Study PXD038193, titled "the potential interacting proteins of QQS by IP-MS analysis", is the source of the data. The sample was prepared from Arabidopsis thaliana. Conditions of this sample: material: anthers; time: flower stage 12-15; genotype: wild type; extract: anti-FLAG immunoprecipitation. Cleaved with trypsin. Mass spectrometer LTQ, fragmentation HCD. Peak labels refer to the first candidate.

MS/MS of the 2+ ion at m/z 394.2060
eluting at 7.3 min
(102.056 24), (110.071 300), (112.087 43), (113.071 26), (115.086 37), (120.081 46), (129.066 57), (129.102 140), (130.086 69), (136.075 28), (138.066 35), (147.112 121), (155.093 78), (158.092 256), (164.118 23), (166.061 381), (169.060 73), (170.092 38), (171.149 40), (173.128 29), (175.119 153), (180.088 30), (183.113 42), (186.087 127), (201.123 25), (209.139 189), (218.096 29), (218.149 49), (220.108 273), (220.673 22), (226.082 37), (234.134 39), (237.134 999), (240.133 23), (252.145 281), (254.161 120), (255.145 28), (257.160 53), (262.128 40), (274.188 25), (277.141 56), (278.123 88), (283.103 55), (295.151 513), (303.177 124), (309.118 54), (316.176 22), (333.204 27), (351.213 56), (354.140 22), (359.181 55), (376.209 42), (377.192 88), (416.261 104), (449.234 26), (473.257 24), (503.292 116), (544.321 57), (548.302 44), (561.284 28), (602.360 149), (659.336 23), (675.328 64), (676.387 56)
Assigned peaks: 175.119 [y1 +R]; 303.177 [y3 +GA]; 416.261 [y4 +L]; 544.321 [y6 +GA]; 158.092 [y1-NH3]; 226.082 [b2-H2O]; 283.103 [b3-H2O]; 354.140 [b4-H2O]; 102.056 [a1]; 112.087 [Imm-R-NH3]
Candidate sequences:
1. ENGALGAR (confidence 90%)
Modifications: none
Calculated mass: 786.3984 Da
Mass error: -1.2 ppm
Share of listed intensity explained: 14%
Backbone bonds with an ion: 4 of 7
Order taken from the database: E1-N2, G3-A4, G6-A7